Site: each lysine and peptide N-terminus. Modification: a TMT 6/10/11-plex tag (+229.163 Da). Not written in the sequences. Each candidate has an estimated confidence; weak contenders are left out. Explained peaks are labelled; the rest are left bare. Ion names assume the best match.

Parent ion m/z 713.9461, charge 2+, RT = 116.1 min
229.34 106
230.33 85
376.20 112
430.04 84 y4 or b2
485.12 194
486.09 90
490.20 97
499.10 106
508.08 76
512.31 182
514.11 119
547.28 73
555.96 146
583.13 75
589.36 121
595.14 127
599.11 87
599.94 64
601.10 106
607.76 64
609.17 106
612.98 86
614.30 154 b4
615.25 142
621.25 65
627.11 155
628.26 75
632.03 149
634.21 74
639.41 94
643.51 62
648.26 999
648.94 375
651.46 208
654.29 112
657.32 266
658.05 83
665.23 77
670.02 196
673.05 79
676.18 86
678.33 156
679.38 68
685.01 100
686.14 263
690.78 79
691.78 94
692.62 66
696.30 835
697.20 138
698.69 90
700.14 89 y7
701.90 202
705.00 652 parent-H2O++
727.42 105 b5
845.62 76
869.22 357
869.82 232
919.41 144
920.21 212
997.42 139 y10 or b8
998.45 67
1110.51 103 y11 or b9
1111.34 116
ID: SLLALGNVINAL (prob. 50%)
Neutral mass: 1425.878 Da

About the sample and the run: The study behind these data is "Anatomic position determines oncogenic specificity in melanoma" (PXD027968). Taxonomy: Homo sapiens. Digestion was done with trypsin. Recorded with CID fragmentation (instrument: Orbitrap Fusion Lumos). Low-resolution MS/MS; allow 0.5 m/z on fragment masses.